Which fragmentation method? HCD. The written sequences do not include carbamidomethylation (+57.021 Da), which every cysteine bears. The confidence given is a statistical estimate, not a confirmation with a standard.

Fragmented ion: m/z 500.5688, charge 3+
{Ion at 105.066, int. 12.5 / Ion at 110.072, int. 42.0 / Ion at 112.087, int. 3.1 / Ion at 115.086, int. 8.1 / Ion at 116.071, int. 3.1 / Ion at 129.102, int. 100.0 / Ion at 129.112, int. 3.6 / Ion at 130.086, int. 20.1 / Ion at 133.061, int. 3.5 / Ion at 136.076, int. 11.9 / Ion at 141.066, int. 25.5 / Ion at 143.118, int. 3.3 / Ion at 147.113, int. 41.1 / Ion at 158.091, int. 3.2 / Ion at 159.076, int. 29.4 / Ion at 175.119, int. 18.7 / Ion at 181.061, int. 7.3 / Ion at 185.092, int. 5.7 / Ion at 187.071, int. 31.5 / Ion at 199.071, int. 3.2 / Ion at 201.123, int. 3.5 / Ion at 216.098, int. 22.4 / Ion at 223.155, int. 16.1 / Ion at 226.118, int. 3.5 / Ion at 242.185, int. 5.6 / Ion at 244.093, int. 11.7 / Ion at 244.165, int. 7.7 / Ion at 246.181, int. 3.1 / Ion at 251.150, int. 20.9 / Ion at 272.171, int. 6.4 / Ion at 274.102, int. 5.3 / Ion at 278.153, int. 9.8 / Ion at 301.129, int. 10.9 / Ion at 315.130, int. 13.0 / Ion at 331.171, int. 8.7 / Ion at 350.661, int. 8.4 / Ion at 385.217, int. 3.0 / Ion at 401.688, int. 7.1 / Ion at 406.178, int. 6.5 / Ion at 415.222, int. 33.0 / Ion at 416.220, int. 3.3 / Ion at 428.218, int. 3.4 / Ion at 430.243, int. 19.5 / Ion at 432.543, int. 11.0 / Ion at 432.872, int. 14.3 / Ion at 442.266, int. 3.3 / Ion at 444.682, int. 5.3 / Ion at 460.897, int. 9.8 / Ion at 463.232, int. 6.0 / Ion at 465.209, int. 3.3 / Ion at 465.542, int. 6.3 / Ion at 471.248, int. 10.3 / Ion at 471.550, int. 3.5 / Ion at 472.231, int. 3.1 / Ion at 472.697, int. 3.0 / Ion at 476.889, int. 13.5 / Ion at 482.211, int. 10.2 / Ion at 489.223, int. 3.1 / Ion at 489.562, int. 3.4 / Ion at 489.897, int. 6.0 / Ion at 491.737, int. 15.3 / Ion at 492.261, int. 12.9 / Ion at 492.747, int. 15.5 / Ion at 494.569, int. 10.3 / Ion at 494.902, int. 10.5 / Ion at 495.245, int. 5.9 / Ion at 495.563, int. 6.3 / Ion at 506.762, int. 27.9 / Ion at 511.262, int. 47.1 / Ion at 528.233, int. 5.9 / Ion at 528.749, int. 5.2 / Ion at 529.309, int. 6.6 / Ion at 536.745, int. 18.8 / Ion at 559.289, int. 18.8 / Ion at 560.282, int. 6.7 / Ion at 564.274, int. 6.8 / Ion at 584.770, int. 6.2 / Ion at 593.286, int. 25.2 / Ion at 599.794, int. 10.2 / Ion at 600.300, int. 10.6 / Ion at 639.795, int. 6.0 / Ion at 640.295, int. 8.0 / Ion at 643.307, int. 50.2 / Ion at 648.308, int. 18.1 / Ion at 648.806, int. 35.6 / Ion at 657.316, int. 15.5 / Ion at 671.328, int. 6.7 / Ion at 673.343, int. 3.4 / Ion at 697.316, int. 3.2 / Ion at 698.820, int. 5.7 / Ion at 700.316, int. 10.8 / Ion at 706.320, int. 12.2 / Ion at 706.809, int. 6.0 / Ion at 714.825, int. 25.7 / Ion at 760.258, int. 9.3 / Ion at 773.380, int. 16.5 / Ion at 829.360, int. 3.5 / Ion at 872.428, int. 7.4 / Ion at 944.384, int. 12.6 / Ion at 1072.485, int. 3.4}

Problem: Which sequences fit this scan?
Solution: ADQLKDEGNNHMK
Confidence in the match: very high, 99%

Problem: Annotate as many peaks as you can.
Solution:
m/z 129.102: y1-H2O
m/z 643.307: y5
m/z 110.072: imm H
m/z 147.113: y1
m/z 648.806: y11-NH3^2
m/z 187.071: b2
m/z 159.076: a2
m/z 714.825: y12^2
m/z 593.286: y10^2
m/z 130.086: y1-NH3
m/z 536.745: y9^2
m/z 648.308: y11-H2O^2
m/z 657.316: y11^2
m/z 476.889: y12^3
m/z 315.130: b3
m/z 944.384: y8
m/z 706.320: y12-NH3^2
m/z 700.316: y6
m/z 494.902: parent-NH3^3
m/z 494.569: parent-H2O^3
m/z 278.153: y2
m/z 350.661: y6^2
m/z 671.328: b6
m/z 406.178: y7-H2O^2
m/z 584.770: y10-NH3^2
m/z 528.233: y9-NH3^2
m/z 829.360: y7
m/z 1072.485: y9
m/z 428.218: b4
m/z 472.697: y8^2